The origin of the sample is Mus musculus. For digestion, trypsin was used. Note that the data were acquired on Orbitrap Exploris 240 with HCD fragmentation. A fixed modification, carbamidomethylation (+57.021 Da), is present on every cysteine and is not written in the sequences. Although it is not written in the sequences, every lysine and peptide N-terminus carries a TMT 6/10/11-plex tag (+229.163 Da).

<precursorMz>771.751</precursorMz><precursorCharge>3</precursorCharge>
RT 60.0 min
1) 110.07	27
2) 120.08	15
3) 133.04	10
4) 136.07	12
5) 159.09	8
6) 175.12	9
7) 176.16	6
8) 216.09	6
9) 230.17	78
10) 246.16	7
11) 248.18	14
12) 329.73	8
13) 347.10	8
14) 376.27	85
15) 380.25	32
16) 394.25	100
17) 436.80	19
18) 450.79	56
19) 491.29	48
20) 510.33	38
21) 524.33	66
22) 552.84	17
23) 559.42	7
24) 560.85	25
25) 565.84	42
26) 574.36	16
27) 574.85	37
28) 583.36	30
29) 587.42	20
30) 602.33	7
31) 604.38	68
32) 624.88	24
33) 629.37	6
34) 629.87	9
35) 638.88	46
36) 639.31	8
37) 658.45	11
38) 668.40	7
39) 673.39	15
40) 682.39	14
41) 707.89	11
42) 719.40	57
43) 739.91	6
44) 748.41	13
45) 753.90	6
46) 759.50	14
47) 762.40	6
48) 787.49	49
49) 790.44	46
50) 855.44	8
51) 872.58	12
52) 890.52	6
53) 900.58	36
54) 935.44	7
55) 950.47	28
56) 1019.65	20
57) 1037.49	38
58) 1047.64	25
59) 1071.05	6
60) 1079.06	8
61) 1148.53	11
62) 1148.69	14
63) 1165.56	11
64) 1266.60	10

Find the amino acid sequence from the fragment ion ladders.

From precursor m/z 771.751 and charge 3+, the neutral mass comes to 2312.231 Da.

We read the y series from the C-terminus, starting from water plus a proton (19.018):
y1 376.27: +357.25 = K(+229.16)
y2 491.29: +115.02 = D
y3 604.38: +113.09 = L/I
y4 719.40: +115.02 = D
y5 790.44: +71.04 = A
y6 950.47: +160.03 = C(+57.02)
y7 1037.49: +87.02 = S
y8 1165.56: +128.07 = Q
y9 1266.60: +101.04 = T
What is left from the last y ion to MH+: 1046.64 = an unassigned stretch

Reading from the N-terminal end, the b series starts at a proton (1.007):
b1 587.42: +586.41 = K(+229.16) with the terminal +229.16
b2 658.45: +71.03 = A
b3 787.49: +129.04 = E
b4 900.58: +113.09 = L/I
b5 1047.64: +147.06 = F
b6 1148.69: +101.05 = T

Match: KAELFTQSCADLDK, calculated mass 2312.265 Da. The mass differences alone cannot distinguish L from I.

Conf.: 0.99
Ions assigned: 376.27 y1; 491.29 y2; 604.38 y3; 719.40 y4; 790.44 y5; 950.47 y6; 1037.49 y7; 1165.56 y8; 1266.60 y9; 587.42 b1; 658.45 b2; 329.73 b2^2; 787.49 b3; 394.25 b3^2; 900.58 b4; 450.79 b4^2; 1047.64 b5; 524.33 b5^2; 1148.69 b6; 574.85 b6^2; 638.88 b7^2; 682.39 b8^2; 762.40 b9^2; 855.44 b11^2; 1148.53 y8-NH3; 565.84 b6-H2O^2; 629.87 b7-H2O^2; 673.39 b8-H2O^2; 753.90 b9-NH3^2; 559.42 a1; 759.50 a3; 872.58 a4; 1019.65 a5; 216.09 int. QS; 347.10 int. CAD; 120.08 F immonium; 133.04 C(cam) immonium; 230.17 cleaved tag